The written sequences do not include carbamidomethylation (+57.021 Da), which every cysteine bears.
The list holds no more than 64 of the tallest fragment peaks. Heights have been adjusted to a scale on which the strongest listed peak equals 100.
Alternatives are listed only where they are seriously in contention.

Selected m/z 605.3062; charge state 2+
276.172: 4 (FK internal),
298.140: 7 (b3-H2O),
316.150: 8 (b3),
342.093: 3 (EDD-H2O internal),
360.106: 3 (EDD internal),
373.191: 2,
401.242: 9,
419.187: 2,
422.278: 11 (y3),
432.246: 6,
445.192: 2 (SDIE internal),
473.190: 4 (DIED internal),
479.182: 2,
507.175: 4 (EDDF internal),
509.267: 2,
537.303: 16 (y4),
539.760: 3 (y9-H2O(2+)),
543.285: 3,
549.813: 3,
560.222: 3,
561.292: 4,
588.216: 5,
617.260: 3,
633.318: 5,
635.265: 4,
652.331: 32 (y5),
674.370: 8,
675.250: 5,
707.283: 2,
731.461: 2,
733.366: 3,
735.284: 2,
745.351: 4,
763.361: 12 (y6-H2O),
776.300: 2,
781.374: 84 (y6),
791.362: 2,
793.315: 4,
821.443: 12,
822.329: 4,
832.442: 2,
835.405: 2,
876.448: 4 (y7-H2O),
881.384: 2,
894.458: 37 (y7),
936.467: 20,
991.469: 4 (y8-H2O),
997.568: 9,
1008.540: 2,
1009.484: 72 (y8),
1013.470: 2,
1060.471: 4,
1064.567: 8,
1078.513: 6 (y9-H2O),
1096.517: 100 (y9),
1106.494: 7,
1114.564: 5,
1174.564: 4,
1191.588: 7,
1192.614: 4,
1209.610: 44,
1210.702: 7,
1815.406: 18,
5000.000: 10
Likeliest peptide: LSDIEDDFKK
Match confidence: 99%
Alternative assignments: none in contention
Molecular formula: C53H84N12O20; Mass error: +4.4 ppm; Share of listed intensity explained: 61%; Backbone bonds with an ion: 7 of 9; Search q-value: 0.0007; Residues the ladder does not order: F8-K10

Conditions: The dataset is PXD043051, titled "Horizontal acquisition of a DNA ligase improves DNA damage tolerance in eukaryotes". The sample is from Adineta vaga. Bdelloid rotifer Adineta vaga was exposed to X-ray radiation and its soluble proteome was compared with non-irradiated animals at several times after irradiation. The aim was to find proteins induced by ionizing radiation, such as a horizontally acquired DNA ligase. The digesting enzyme was trypsin. Source instrument: timsTOF Pro.